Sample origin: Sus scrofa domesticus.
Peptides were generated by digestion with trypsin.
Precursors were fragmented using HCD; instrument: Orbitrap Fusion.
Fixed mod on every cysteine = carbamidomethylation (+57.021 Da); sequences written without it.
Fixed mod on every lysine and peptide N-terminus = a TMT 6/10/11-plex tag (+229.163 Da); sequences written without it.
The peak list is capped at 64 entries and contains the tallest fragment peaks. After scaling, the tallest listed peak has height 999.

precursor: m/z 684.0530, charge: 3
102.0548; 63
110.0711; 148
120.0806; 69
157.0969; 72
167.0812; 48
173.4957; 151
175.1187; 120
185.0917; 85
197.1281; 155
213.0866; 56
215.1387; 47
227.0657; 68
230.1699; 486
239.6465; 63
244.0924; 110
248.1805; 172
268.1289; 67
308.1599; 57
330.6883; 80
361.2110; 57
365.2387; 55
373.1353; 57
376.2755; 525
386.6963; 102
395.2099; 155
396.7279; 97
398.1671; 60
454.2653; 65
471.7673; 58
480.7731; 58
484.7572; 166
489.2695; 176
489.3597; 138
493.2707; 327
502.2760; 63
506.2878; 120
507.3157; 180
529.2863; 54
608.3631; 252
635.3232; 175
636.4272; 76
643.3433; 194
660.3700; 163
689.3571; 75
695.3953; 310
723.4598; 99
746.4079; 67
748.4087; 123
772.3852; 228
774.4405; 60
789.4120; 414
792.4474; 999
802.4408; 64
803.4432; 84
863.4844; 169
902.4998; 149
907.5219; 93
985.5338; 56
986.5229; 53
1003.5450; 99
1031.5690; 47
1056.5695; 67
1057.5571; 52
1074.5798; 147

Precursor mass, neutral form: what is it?
Neutral mass: 2049.137 Da; formula: (m/z − 1.00728) × 3.

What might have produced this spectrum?
M(ox)Q(deam)REIVALAPSTMK
Estimated probability: 0.95

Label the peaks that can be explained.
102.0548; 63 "imm(E)"
110.0711; 148 "?"
120.0806; 69 "?"
157.0969; 72 "?"
167.0812; 48 "?"
173.4957; 151 "?"
175.1187; 120 "?"
185.0917; 85 "?"
197.1281; 155 "?"
213.0866; 56 "?"
215.1387; 47 "?"
227.0657; 68 "?"
230.1699; 486 "whole tag"
239.6465; 63 "?"
244.0924; 110 "?"
248.1805; 172 "?"
268.1289; 67 "?"
308.1599; 57 "?"
330.6883; 80 "?"
361.2110; 57 "?"
365.2387; 55 "?"
373.1353; 57 "?"
376.2755; 525 "y1"
386.6963; 102 "?"
395.2099; 155 "?"
396.7279; 97 "y5(2+)"
398.1671; 60 "?"
454.2653; 65 "?"
471.7673; 58 "?"
480.7731; 58 "?"
484.7572; 166 "?"
489.2695; 176 "?"
489.3597; 138 "?"
493.2707; 327 "b6-H2O(2+)"
502.2760; 63 "b6(2+)"
506.2878; 120 "?"
507.3157; 180 "y2"
529.2863; 54 "b7-NH3(2+)"
608.3631; 252 "y3"
635.3232; 175 "?"
636.4272; 76 "?"
643.3433; 194 "?"
660.3700; 163 "?"
689.3571; 75 "?"
695.3953; 310 "y4"
723.4598; 99 "?"
746.4079; 67 "?"
748.4087; 123 "?"
772.3852; 228 "?"
774.4405; 60 "y5-H2O"
789.4120; 414 "?"
792.4474; 999 "y5"
802.4408; 64 "?"
803.4432; 84 "?"
863.4844; 169 "y6"
902.4998; 149 "?"
907.5219; 93 "?"
985.5338; 56 "b6-H2O"
986.5229; 53 "b6-NH3"
1003.5450; 99 "b6"
1031.5690; 47 "?"
1056.5695; 67 "b7-H2O"
1057.5571; 52 "b7-NH3"
1074.5798; 147 "b7"